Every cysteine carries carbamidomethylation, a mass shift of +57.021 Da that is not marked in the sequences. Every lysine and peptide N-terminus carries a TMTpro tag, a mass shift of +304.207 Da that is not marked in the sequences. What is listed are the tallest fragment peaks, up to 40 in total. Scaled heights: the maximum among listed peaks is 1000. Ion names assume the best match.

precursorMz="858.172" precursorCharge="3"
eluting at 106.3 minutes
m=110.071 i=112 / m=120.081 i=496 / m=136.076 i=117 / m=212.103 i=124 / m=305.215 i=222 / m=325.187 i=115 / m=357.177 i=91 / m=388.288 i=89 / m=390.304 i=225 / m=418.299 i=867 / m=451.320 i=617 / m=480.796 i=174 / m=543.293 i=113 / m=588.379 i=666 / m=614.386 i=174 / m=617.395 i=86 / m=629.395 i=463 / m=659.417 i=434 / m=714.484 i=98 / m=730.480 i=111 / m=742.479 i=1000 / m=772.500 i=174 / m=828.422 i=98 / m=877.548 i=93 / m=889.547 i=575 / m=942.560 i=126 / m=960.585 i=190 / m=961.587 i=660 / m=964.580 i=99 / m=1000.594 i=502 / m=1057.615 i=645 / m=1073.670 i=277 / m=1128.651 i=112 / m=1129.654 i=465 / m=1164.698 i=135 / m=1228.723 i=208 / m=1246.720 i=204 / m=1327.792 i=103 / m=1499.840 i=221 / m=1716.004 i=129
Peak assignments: 451.320 y1, 614.386 y2, 942.560 y5, 418.299 b1, 617.395 b3, 730.480 b4, 877.548 b5, 964.580 b6, 1164.698 b8, 390.304 a1, 120.081 imm. F, 136.076 imm. Y, 305.215 intact tag
Best match: IAQLFSISPQQISQIYK
Probability: 98%
PTMs: only the fixed ones
Backbone bonds with an ion: 9 of 16
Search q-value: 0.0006
Protein match: RCG50655 (Tfcp2, A6KCK2)
Protein's organism: Rattus norvegicus
Precursor neutral mass: 2571.494 Da
Order not shown by the fragments: A2-Q3, I7-S8, P9-I12, S13-I15
Probably co-isolated: IPNIFAIGDVVAGPMLAHK (3+, m/z 857.84): 588.379 y2, 629.395 b3, 659.417 y3, 742.479 b4, 772.500 y4, 889.547 b5, 960.585 b6, 1000.594 y6, 1057.615 y7, 1073.670 b7, 1128.651 y8

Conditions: Source organism: Rattus norvegicus. The sample: material: hippocampus; time: young adult (8 weeks old at start); tmt mix: ethanol gavage and water gavage rats; fraction: 4. The protease used was trypsin. The instrument used was Q Exactive HF.